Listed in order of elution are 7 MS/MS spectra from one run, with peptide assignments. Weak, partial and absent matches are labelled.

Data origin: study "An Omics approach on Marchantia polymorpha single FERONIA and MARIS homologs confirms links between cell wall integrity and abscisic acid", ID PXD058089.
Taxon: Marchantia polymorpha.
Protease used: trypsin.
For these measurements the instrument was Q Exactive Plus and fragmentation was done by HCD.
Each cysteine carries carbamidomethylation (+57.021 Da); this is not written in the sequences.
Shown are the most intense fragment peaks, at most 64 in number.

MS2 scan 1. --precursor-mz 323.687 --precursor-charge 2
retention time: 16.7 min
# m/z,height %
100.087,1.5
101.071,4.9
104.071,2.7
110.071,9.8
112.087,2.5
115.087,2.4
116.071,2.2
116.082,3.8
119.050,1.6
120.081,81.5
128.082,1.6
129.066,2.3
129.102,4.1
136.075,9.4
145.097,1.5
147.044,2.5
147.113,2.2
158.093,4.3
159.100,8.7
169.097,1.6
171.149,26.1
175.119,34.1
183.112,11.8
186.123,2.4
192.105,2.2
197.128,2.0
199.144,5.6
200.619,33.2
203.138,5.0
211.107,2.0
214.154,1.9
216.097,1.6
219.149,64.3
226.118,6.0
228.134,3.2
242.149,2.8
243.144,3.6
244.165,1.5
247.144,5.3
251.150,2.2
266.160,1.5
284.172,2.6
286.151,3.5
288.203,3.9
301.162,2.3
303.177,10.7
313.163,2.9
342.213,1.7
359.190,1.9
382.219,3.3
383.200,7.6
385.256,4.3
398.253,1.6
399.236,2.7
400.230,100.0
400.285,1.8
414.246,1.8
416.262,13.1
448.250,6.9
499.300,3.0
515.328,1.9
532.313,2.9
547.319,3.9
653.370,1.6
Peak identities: none made
Likeliest peptide: unknown

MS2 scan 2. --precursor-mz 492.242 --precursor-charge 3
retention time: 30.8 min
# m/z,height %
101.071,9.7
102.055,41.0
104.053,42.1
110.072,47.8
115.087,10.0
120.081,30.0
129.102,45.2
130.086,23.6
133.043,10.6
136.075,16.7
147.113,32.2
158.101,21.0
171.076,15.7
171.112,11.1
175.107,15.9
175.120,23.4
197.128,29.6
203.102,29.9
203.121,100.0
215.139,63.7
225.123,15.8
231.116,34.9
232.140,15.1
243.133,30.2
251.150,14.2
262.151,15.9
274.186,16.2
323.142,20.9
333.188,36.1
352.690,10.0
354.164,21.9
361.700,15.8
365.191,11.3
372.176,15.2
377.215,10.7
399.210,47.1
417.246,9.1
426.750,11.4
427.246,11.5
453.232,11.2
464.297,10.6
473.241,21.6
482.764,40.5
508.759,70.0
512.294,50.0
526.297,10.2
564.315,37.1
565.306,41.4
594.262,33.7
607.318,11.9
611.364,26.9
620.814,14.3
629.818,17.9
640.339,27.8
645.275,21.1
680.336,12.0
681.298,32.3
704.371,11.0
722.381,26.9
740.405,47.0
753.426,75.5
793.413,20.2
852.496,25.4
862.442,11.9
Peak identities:
y1+: 175.120
y2+: 274.186
y7++: 473.241
y8++: 508.759
y9++: 565.306
y10++: 629.818
y10-H2O++: 620.814
a1+: 102.055
imm Q: 101.071
Likeliest peptide: ESELAQEREEVR
Confidence: strong, 90%
Organism: Marchantia polymorpha
Stretches of unproven order: E1-S2, Q6-E10
Likely co-fragmented peptide: ELEVIHSR [z=2] - b2+ 243.133, y2+ 262.151, b3+ 372.176, y3+ 399.210, y4+ 512.294, y5+ 611.364, y6+ 740.405

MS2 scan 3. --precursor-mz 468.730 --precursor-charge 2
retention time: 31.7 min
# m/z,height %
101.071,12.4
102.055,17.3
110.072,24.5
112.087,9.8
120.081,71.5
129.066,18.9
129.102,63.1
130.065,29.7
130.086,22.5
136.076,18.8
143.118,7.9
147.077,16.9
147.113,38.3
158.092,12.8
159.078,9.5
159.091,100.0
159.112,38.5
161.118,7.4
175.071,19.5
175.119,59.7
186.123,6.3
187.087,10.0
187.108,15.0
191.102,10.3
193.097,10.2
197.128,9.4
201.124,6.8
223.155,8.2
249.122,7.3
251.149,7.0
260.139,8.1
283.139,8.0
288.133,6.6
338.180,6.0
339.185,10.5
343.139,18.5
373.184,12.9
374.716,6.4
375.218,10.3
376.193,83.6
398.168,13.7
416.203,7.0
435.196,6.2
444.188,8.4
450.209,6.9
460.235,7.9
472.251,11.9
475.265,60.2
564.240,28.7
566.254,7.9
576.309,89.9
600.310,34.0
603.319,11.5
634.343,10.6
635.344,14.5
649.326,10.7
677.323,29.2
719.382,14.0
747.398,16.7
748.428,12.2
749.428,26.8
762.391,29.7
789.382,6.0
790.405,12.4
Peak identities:
y1+: 175.119
y4+: 376.193
y5+: 475.265
y6+: 576.309
y7+: 762.391
b2+: 175.071
y1-NH3+: 158.092
y7-NH3++: 373.184
b3-H2O+: 343.139
b4-H2O+: 444.188
a2+: 147.077
imm R-NH3: 112.087
imm W: 159.091
Likeliest peptide: SSWTVGGSR
Confidence: strong, 90%
Stretches of unproven order: G6-S8

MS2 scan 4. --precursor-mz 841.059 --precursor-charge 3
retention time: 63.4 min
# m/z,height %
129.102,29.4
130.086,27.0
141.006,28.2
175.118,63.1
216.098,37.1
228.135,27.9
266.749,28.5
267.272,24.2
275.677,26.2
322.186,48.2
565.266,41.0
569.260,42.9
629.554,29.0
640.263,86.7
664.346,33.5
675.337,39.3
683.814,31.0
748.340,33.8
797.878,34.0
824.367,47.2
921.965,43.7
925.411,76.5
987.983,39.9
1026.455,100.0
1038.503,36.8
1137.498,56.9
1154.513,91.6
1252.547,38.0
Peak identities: none made
Likeliest peptide: unknown

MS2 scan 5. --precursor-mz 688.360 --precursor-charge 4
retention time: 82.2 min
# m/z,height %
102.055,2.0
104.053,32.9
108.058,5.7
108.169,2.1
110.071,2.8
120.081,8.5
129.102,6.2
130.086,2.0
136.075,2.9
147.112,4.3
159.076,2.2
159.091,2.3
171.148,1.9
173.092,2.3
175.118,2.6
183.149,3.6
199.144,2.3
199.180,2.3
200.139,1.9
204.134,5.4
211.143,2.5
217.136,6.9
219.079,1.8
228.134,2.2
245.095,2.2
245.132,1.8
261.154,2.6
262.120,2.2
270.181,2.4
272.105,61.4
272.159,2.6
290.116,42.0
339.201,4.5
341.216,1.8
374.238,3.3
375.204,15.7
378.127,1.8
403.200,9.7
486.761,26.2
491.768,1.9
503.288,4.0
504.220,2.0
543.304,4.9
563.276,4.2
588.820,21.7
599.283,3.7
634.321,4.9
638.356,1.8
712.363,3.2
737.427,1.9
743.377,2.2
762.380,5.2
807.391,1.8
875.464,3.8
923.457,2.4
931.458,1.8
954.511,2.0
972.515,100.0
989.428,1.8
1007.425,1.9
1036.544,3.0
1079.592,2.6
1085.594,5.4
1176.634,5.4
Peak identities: none made
Likeliest peptide: unassigned

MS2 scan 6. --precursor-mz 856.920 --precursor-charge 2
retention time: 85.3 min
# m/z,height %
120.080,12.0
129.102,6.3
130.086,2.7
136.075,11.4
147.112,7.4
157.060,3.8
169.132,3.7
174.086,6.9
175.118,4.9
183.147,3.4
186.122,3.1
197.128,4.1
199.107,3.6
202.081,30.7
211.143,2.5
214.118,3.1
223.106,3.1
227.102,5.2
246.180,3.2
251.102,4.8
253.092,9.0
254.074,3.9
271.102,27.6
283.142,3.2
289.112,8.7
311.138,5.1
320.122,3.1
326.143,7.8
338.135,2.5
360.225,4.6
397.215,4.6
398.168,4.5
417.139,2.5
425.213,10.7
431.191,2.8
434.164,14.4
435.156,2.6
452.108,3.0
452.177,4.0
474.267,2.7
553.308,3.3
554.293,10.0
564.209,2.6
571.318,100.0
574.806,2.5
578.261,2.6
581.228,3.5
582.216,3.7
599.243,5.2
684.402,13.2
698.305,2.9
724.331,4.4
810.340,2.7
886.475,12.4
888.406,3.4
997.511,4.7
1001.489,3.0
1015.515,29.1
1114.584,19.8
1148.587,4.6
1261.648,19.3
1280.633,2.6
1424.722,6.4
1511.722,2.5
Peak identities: none made
Likeliest peptide: unidentified

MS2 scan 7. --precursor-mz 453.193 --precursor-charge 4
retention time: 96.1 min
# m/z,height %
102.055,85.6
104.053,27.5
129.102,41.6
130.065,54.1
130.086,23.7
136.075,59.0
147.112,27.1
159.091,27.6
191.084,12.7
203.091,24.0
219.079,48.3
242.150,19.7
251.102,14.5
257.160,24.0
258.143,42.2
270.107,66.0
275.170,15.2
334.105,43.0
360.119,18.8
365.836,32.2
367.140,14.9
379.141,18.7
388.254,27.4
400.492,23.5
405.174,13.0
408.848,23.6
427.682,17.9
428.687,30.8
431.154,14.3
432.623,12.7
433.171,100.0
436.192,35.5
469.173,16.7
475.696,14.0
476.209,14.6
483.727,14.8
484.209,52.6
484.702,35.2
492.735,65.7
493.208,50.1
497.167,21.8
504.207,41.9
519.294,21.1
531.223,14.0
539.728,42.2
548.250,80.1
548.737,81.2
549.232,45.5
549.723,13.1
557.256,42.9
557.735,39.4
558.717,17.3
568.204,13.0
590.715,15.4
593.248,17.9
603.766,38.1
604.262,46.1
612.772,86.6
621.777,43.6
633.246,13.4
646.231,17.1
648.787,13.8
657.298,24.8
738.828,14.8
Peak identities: none made
Likeliest peptide: no confident match